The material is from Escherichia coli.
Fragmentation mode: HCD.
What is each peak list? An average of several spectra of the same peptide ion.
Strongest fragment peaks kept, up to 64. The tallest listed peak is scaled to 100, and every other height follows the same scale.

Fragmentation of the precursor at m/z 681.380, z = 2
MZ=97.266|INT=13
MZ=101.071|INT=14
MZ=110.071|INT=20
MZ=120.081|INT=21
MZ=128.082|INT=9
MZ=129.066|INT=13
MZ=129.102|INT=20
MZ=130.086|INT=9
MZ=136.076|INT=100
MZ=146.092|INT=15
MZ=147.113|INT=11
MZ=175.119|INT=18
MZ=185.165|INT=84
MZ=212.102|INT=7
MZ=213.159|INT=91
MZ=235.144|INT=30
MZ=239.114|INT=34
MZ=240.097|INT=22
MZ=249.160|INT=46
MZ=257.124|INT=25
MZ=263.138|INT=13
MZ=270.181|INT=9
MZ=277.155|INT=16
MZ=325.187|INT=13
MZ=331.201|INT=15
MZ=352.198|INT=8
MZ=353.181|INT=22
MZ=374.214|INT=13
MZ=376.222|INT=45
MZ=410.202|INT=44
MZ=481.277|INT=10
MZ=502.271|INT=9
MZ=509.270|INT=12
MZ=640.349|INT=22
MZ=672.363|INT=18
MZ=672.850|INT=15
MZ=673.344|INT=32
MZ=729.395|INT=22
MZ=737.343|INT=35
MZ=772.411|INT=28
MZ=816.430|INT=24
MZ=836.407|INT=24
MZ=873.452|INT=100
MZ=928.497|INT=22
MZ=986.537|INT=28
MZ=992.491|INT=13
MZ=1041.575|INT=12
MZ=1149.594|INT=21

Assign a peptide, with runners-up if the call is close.
IVYLGSGGLQGAAR 99%

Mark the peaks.
y(1) = 175.119, y(4) = 374.214, y(5) = 502.271, y(8) = 729.395, y(9) = 816.430, y(10) = 873.452, y(11) = 986.537, y(12) = 1149.594, b(2) = 213.159, b(3) = 376.222, a(2) = 185.165, int GA = 129.066, int VY-CO = 235.144, int YL-CO = 249.160, int QGA = 257.124, int VY = 263.138, int YL = 277.155, imm. Q = 101.071, imm. Y = 136.076

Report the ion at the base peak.
The identity of the m/z 873.452 peak is y(10): the last 10 residues (GSGGLQGAAR), charge 1+.

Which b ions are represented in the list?
b2 and b3.

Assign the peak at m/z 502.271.
Peak at m/z 502.271, assigned y(5): the last 5 residues (QGAAR), charge 1+.